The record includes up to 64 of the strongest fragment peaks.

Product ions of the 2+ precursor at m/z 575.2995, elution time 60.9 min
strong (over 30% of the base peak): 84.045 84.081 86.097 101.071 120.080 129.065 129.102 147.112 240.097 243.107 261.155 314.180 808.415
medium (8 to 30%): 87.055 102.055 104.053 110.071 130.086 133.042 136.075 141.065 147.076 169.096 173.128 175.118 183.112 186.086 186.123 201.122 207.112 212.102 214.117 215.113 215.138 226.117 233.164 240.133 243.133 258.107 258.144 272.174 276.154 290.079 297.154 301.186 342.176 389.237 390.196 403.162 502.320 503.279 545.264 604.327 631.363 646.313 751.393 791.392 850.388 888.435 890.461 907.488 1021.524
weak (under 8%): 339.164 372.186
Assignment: GAGGVGFTLEGGK (prob. 99%)
Elemental formula: C50H80N14O17
Theoretical neutral mass: 1148.5826 Da
Error: +1.6 ppm
Share of listed intensity explained: 66%
Bonds covered: 10 of 12
Taxon: Sparus aurata
Peak labels: 84.045 = E-H2O immonium, 84.081 = K-NH3 immonium, 86.097 = L/I immonium, 101.071 = a2, 102.055 = E immonium, 120.080 = F immonium, 129.065 = b2, 129.102 = y1-H2O, 130.086 = y1-NH3, 147.112 = y1, 186.086 = b3, 186.123 = y2-H2O, 214.117 = int(GGV), 215.113 = a4, 215.138 = int(TL), 243.107 = b4, 243.133 = int(LE), 261.155 = y3, 314.180 = a5, 342.176 = b5, 372.186 = y4-H2O, 390.196 = y4, 503.279 = y5, 604.327 = y6, 751.393 = y7, 791.392 = y8-NH3, 808.415 = y8, 890.461 = y9-NH3, 907.488 = y9, 1021.524 = y11

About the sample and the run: The sample is from Sparus aurata. Sample details: material: skin mucus; treatment: hypoxia. For digestion, trypsin was used. Acquisition was done on Q Exactive.